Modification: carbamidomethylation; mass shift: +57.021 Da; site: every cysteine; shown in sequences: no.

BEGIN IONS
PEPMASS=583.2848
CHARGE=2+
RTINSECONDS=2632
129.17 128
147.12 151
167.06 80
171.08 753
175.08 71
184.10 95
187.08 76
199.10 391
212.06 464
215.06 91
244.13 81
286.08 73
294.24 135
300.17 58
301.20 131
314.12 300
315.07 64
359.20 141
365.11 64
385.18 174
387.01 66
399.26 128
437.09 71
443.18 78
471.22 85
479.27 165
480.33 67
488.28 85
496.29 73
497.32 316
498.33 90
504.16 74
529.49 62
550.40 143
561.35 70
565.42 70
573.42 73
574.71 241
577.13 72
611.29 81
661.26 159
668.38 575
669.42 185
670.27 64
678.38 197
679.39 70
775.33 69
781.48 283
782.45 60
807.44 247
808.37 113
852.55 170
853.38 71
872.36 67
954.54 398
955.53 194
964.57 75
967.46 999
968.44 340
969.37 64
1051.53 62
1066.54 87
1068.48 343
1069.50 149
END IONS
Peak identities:
- 147.12: y1+ +K
- 294.24: y2+ +F
- 365.11: y3+ +A
- 479.27: y4+ +N
- 550.40: y5+ +A
- 678.38: y6+ +Q
- 807.44: y7+ +E
- 954.54: y8+ +F
- 1068.48: y9+ +N
- 212.06: b2+ +PN
- 359.20: b3+ +F
- 488.28: b4+ +E
- 872.36: b8+
- 129.17: y1-H2O+
- 661.26: y6-NH3+
- 1051.53: y9-NH3+
- 471.22: b4-NH3+
- 184.10: a2+
- 480.33: y4+ iso1
- 679.39: y6+ iso1
- 808.37: y7+ iso1
- 955.53: y8+ iso1
- 1069.50: y9+ iso1
Ranked matches:
- PNFEQANAFK, 99%
Modified residues: none
Molecular formula: C53H76N14O16
Calculated mass: 1164.5564 Da
Mass error: -1.1 ppm
Share of listed intensity explained: 35%
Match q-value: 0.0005

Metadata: Proteins were proteolysed with trypsin. Mass spectrometer: Orbitrap Fusion. Fragmentation method: HCD. The fragment scans are low resolution (about ±0.5 m/z).